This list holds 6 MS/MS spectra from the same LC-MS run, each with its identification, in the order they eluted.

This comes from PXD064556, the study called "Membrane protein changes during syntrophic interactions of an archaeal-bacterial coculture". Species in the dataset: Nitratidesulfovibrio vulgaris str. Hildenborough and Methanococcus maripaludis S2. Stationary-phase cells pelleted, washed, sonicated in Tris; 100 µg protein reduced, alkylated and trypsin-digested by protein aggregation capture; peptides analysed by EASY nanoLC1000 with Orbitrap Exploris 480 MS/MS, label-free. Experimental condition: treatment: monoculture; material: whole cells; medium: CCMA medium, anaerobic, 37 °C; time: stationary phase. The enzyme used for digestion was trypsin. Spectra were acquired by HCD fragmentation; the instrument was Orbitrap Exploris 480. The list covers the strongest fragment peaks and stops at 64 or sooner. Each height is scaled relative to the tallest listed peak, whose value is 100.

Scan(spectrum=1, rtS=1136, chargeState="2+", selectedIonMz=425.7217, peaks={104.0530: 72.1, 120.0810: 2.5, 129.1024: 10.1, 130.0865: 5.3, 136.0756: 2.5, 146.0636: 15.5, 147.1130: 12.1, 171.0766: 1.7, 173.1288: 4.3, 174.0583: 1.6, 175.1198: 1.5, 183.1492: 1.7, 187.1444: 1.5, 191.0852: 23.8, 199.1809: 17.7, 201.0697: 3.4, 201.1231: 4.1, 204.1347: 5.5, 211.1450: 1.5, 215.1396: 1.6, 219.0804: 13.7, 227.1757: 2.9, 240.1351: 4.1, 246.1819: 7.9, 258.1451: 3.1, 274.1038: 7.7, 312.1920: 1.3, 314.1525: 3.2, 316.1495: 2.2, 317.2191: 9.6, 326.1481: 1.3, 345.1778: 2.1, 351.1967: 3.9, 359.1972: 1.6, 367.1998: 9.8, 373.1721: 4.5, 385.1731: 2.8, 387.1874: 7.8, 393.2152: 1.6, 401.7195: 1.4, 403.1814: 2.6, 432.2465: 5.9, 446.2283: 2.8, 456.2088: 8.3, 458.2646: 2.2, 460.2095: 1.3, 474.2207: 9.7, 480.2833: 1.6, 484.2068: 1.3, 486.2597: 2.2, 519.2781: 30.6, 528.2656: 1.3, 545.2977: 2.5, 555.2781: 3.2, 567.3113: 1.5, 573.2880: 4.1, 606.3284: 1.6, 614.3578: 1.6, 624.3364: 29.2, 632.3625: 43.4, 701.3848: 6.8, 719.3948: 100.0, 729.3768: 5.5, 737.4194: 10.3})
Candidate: MSLSDAVK (confidence 99%)
Modified residues: none; Precursor error: +2.6 ppm; Organism: Methanococcus maripaludis; Residues whose order the peaks leave open: none
Matched peaks: y1 (147.1130), y2 (246.1819), y3 (317.2191), y4 (432.2465), y5 (519.2781), y6 (632.3625), y7 (719.3948), b2 (219.0804), y1-H2O (129.1024), y1-NH3 (130.0865), y6-H2O (614.3578), y7-H2O (701.3848), y7-H2O++ (351.1967), b2-H2O (201.0697), b3-H2O (314.1525), a2 (191.0852), SL-CO internal (173.1288), SL internal (201.1231), SDA internal (274.1038), LSD internal (316.1495), SDAV internal (373.1721), LSDA internal (387.1874), SLSD internal (403.1814), immonium M (104.0530)

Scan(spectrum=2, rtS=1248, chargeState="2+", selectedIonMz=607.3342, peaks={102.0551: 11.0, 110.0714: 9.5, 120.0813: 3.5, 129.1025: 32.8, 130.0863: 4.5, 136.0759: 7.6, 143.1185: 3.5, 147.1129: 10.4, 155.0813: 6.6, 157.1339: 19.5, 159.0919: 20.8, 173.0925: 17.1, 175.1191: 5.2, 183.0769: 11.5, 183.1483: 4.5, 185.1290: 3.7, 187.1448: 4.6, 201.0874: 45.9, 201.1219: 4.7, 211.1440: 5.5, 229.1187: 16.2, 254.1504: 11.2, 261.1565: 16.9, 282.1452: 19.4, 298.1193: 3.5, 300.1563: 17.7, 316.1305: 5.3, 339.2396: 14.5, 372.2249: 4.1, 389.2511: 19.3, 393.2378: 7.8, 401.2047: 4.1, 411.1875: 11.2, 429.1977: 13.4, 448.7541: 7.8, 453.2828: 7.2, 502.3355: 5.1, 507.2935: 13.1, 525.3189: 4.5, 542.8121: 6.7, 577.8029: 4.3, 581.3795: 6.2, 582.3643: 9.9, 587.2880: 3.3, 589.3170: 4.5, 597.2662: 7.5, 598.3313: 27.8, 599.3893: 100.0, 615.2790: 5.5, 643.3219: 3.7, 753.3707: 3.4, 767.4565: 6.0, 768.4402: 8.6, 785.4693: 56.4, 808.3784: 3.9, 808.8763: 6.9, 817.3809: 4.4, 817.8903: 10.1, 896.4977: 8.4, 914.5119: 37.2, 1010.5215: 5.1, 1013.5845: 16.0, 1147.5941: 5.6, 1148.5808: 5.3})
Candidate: EAVEWPIKNK (confidence 99%)
Modified residues: none; Precursor error: +2.9 ppm; Organism: Methanococcus maripaludis; Residues whose order the peaks leave open: none
Matched peaks: y1 (147.1129), y2 (261.1565), y3 (389.2511), y4 (502.3355), y5 (599.3893), y6 (785.4693), y6++ (393.2378), y7 (914.5119), y8 (1013.5845), y8++ (507.2935), y9++ (542.8121), b2 (201.0874), b3 (300.1563), b4 (429.1977), b5 (615.2790), y1-H2O (129.1025), y1-NH3 (130.0863), y3-NH3 (372.2249), y5-NH3 (582.3643), y6-NH3 (768.4402), y7-H2O (896.4977), y7-H2O++ (448.7541), b2-H2O (183.0769), b3-H2O (282.1452), b4-H2O (411.1875), b5-H2O (597.2662), a1 (102.0551), a2 (173.0925), a4 (401.2047), a5 (587.2880), p-H2O++ (598.3313), PI-CO internal (183.1483), VE-CO internal (201.1219), PI internal (211.1440), VE internal (229.1187), EW-H2O internal (298.1193), EW internal (316.1305), PIK internal (339.2396), PIKN internal (453.2828), WPIK internal (525.3189), immonium W (159.0919)

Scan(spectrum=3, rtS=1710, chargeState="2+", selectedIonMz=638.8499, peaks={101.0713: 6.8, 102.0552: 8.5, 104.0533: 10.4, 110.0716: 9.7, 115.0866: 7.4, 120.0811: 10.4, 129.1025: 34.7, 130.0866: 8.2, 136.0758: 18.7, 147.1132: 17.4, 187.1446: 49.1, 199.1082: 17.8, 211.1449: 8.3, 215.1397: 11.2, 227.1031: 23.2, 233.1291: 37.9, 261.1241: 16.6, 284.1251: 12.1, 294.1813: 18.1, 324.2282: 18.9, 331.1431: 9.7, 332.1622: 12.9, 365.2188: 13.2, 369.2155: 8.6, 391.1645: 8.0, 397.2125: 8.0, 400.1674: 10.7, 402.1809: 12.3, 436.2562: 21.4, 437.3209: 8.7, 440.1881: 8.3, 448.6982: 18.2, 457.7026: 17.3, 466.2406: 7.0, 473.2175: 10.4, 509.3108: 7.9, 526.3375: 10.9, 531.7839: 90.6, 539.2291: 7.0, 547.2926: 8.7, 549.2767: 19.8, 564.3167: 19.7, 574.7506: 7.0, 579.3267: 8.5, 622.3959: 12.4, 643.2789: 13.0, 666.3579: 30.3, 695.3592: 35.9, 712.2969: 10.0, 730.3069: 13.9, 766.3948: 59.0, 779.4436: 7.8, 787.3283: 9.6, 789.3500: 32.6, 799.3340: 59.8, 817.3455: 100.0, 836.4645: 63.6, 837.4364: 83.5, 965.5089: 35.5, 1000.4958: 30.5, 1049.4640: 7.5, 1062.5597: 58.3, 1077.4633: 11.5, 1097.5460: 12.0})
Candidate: TLPEGLSLQYR (confidence 99%)
Modified residues: none; Precursor error: +2.3 ppm; Organism: Methanococcus maripaludis; Residues whose order the peaks leave open: T1-L2, Q9-R11
Matched peaks: y3 (466.2406), y4 (579.3267), y5 (666.3579), y6 (779.4436), y7 (836.4645), y8 (965.5089), y9 (1062.5597), y9++ (531.7839), b2 (215.1397), b3-H2O (294.1813), a2 (187.1446), PEG internal (284.1251), LPEG internal (397.2125), immonium Q (101.0713), immonium E (102.0552), immonium Y (136.0758)
Another precursor seems to contribute: NQRDESSPYAAMQAAFK (3+, m/z 638.63): y1 (147.1132), y3 (365.2188), y4 (436.2562), y5 (564.3167), b5 (643.2789), y6 (695.3592), y7 (766.3948), b7 (817.3455), y8 (837.4364), y9 (1000.4958), b9 (1077.4633), y10 (1097.5460)

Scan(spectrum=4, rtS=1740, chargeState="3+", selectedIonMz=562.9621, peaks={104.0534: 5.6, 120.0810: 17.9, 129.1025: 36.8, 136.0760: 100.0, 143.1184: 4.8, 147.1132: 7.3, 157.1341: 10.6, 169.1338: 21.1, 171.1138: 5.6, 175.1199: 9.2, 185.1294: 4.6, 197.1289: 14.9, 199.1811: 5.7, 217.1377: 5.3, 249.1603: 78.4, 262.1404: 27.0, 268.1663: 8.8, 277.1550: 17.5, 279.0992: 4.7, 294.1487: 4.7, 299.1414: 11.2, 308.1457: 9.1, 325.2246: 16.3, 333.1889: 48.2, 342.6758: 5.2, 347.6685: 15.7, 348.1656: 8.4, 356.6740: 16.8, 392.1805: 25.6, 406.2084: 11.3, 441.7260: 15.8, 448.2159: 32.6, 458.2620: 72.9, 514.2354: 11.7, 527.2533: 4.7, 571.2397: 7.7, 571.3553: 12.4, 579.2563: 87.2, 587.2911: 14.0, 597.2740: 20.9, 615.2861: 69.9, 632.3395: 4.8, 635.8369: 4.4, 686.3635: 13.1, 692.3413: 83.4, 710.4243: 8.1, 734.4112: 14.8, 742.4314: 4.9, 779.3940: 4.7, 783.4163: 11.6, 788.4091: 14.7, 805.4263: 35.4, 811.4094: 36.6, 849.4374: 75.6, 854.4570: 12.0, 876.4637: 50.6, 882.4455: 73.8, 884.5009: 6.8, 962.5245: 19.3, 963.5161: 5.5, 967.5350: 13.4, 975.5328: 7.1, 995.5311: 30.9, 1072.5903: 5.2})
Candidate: RNENTPVAILMDGTR (confidence 99%)
Modified residues: none; Precursor error: +7.4 ppm; Organism: Methanococcus maripaludis; Residues whose order the peaks leave open: R1-N4, G13-T14
Matched peaks: y1 (175.1199), y3 (333.1889), y4 (448.2159), y5 (579.2563), y6 (692.3413), y7 (805.4263), y8 (876.4637), y9 (975.5328), y10 (1072.5903), b4 (514.2354), b5 (615.2861), b5++ (308.1457), b6++ (356.6740), b7 (811.4094), b7++ (406.2084), b8 (882.4455), b8++ (441.7260), b9 (995.5311), b5-H2O (597.2740), b5-H2O++ (299.1414), b6-H2O++ (347.6685), a5 (587.2911), a7 (783.4163), a9 (967.5350), VA-CO internal (143.1184), AI-CO internal (157.1341), PV-CO internal (169.1338), VA internal (171.1138), AI internal (185.1294), PV internal (197.1289), PVA internal (268.1663), immonium M (104.0534)

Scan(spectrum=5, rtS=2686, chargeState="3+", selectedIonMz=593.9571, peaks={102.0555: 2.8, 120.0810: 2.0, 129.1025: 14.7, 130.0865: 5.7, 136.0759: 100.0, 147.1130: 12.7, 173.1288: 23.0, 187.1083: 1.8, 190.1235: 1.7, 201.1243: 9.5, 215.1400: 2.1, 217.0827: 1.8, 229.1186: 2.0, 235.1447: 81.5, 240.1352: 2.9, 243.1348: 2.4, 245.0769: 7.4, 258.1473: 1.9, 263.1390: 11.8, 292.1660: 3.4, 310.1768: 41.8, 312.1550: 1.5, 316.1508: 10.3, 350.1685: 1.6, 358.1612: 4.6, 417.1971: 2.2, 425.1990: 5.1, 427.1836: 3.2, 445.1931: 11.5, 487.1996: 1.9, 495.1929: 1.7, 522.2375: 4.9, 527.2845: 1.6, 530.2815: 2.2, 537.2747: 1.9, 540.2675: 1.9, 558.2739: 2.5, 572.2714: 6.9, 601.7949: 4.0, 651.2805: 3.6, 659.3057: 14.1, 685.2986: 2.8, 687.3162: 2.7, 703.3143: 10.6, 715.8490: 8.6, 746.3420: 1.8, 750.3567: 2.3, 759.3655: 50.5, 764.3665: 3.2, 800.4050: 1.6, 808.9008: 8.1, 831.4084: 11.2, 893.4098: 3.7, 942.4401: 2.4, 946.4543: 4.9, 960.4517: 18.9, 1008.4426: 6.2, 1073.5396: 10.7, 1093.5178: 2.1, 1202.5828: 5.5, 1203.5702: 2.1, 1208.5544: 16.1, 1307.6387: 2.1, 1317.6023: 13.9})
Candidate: YVSLDEIEKMFDYK (confidence 99%)
Modified residues: none; Precursor error: +3.2 ppm; Organism: Methanococcus maripaludis; Residues whose order the peaks leave open: none
Matched peaks: y1 (147.1130), y2 (310.1768), y3 (425.1990), y4 (572.2714), y5 (703.3143), y6 (831.4084), y7 (960.4517), y8 (1073.5396), y8++ (537.2747), y9 (1202.5828), y9++ (601.7949), y10 (1317.6023), y10++ (659.3057), y11++ (715.8490), y12++ (759.3655), y13++ (808.9008), b2 (263.1390), b3 (350.1685), y1-H2O (129.1025), y1-NH3 (130.0865), y2-H2O (292.1660), y5-H2O (685.2986), y7-H2O (942.4401), y12-H2O++ (750.3567), a2 (235.1447), SL-CO internal (173.1288), VS internal (187.1083), SL internal (201.1243), EI-CO internal (215.1400), DE-CO internal (217.0827), LD internal (229.1186), EK-H2O internal (240.1352), EI internal (243.1348), DE internal (245.0769), EK internal (258.1473), SLD internal (316.1508), LDE internal (358.1612), SLDE internal (445.1931), KMFD internal (522.2375), immonium E (102.0555), immonium F (120.0810), immonium Y (136.0759)

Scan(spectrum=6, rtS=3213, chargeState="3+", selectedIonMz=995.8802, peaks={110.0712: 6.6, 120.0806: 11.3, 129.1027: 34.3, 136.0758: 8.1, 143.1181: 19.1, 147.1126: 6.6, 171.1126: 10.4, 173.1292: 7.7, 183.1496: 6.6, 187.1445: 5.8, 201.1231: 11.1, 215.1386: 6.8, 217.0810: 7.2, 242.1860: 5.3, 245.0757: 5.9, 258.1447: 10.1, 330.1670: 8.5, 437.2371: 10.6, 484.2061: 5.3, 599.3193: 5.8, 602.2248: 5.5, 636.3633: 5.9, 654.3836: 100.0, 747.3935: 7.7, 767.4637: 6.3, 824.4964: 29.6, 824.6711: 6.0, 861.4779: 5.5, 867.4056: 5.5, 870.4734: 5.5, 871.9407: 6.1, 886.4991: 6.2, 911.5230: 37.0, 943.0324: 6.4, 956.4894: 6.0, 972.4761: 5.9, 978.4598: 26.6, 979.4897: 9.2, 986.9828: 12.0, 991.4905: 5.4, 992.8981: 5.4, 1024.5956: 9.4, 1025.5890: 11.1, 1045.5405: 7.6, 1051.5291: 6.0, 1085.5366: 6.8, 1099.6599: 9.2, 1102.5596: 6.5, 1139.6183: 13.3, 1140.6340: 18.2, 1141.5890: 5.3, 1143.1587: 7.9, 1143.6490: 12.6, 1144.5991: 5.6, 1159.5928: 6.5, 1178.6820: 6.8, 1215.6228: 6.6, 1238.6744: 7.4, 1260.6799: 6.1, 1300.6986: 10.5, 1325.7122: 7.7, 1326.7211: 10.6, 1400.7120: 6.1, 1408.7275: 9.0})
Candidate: GLSEDEASSLIIKGFLSVDISGLPPELAK (confidence 90%)
Modified residues: none; Precursor error: +7.7 ppm; Organism: Methanococcus maripaludis; Residues whose order the peaks leave open: G1-L2, E4-I12, K13-G14, F15-L16, P24-A28
Matched peaks: y1 (147.1126), y6 (654.3836), y7 (767.4637), y8 (824.4964), y9 (911.5230), y10 (1024.5956), y11 (1139.6183), y12 (1238.6744), y13 (1325.7122), b2 (171.1126), b3 (258.1447), b12 (1215.6228), b14 (1400.7120), y1-H2O (129.1027), y2-NH3 (201.1231), y6-H2O (636.3633), b5-H2O (484.2061), a2 (143.1181), SE internal (217.0810), IK internal (242.1860), ED internal (245.0757), LSE internal (330.1670), LPPE internal (437.2371), immonium F (120.0806), y13 13C (1326.7211)